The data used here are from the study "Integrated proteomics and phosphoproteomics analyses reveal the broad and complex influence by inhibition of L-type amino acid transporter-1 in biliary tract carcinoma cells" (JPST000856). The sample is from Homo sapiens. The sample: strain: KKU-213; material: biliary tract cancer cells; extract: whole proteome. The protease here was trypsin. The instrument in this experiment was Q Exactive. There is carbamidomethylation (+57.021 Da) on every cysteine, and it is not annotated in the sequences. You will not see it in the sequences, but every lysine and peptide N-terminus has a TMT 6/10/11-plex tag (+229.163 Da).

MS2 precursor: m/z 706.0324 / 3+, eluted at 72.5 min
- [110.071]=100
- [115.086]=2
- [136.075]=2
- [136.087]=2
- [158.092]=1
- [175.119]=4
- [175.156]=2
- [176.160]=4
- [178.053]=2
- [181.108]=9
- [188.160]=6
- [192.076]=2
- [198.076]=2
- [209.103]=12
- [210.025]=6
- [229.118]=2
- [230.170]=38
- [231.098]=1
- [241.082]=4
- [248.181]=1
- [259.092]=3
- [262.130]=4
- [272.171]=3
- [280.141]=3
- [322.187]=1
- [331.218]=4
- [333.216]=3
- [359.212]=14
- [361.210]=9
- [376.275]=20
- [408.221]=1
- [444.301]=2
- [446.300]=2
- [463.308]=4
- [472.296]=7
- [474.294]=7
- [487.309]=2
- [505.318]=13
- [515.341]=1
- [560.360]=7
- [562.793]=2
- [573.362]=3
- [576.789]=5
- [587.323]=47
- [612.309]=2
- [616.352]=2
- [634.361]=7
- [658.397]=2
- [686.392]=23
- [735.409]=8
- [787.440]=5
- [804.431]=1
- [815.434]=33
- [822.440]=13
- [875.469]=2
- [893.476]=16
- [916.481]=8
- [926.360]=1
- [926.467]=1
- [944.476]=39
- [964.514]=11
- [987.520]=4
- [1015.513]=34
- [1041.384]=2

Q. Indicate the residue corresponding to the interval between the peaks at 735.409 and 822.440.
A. Peak-to-peak difference 87.031; matches serine (S), residue mass 87.032.

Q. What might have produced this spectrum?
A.
1. ELDVEEAHAASTEEK: 99%

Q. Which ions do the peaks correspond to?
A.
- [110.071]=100 imm H
- [115.086]=2 unassigned
- [136.075]=2 unassigned
- [136.087]=2 unassigned
- [158.092]=1 unassigned
- [175.119]=4 unassigned
- [175.156]=2 unassigned
- [176.160]=4 unassigned
- [178.053]=2 unassigned
- [181.108]=9 int(AH-CO)
- [188.160]=6 unassigned
- [192.076]=2 unassigned
- [198.076]=2 unassigned
- [209.103]=12 int(AH)
- [210.025]=6 unassigned
- [229.118]=2 int(LD)
- [230.170]=38 tag ion
- [231.098]=1 int(TE)
- [241.082]=4 int(EE-H2O)
- [248.181]=1 unassigned
- [259.092]=3 int(EE)
- [262.130]=4 unassigned
- [272.171]=3 unassigned
- [280.141]=3 int(AHA)
- [322.187]=1 unassigned
- [331.218]=4 a1
- [333.216]=3 unassigned
- [359.212]=14 b1
- [361.210]=9 unassigned
- [376.275]=20 y1
- [408.221]=1 unassigned
- [444.301]=2 a2
- [446.300]=2 unassigned
- [463.308]=4 unassigned
- [472.296]=7 b2
- [474.294]=7 unassigned
- [487.309]=2 y2-H2O
- [505.318]=13 y2
- [515.341]=1 unassigned
- [560.360]=7 unassigned
- [562.793]=2 unassigned
- [573.362]=3 unassigned
- [576.789]=5 b8²⁺
- [587.323]=47 b3
- [612.309]=2 b9²⁺
- [616.352]=2 y3-H2O
- [634.361]=7 y3
- [658.397]=2 a4
- [686.392]=23 b4
- [735.409]=8 y4
- [787.440]=5 a5
- [804.431]=1 y5-H2O
- [815.434]=33 b5
- [822.440]=13 y5
- [875.469]=2 y6-H2O
- [893.476]=16 y6
- [916.481]=8 a6
- [926.360]=1 unassigned
- [926.467]=1 b6-H2O
- [944.476]=39 b6
- [964.514]=11 y7
- [987.520]=4 a7
- [1015.513]=34 b7
- [1041.384]=2 unassigned